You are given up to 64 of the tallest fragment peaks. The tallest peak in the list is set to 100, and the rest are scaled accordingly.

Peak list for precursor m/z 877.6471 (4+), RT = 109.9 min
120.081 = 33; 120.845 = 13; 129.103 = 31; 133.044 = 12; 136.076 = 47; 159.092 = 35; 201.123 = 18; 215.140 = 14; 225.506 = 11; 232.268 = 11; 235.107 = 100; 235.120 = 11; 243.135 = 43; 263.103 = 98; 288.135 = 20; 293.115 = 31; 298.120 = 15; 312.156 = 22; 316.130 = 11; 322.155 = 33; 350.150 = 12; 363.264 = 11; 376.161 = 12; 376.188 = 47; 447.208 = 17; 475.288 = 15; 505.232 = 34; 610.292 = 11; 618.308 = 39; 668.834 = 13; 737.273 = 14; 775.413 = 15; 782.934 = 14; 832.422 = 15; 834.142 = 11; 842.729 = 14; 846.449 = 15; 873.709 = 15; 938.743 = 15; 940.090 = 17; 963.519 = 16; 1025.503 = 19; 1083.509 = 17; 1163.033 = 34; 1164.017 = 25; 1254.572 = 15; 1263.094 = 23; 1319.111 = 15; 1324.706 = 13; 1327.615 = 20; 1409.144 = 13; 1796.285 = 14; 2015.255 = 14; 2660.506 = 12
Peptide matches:
1. DFLEWYESLC(cam)DGNLKADDTPYEAYHKQLS: good, 90%
Elemental formula: C157H223N37O53S; Backbone bonds with an ion: 13 of 28; Source protein: Conserved oligomeric Golgi complex subunit 3 (LOC113496363, A0A7E5VSN1); Residues: 73-101; Species: Trichoplusia ni; Neutral mass: 3506.559 Da
Fragment ions: a2 = 235.107; b2 = 263.103; Y immonium = 136.076; b3 = 376.188; int(LE) = 243.135; y10++ = 618.308; W immonium = 159.092; b4 = 505.232; y20++ = 1163.033; F immonium = 120.081; int(WY-CO) = 322.155; int(YE) = 293.115; y22++ = 1263.094; y23++ = 1327.615; int(EW-CO) = 288.135; y18++ = 1025.503; y2-H2O = 201.123; y7 = 846.449; y4 = 475.288; y23-NH3++ = 1319.111; y22-NH3++ = 1254.572; int(EW-H2O) = 298.120; y6 = 775.413; int(LE-CO) = 215.140; y24++ = 1409.144; y11++ = 668.834; int(WY) = 350.150; C(cam) immonium = 133.044; int(EW) = 316.130

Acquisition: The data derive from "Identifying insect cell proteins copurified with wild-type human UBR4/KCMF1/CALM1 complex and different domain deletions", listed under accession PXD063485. The analysed material came from Trichoplusia ni. Experimental condition: strain: High Five cells; material: purified recombinant human UBR4/KCMF1/CALM1 complex with copurified insect proteins; extract: HisTrap affinity and size-exclusion purification. The peptides result from digestion with Asp-N. Fragmentation by HCD; spectra measured on Orbitrap Exploris 480.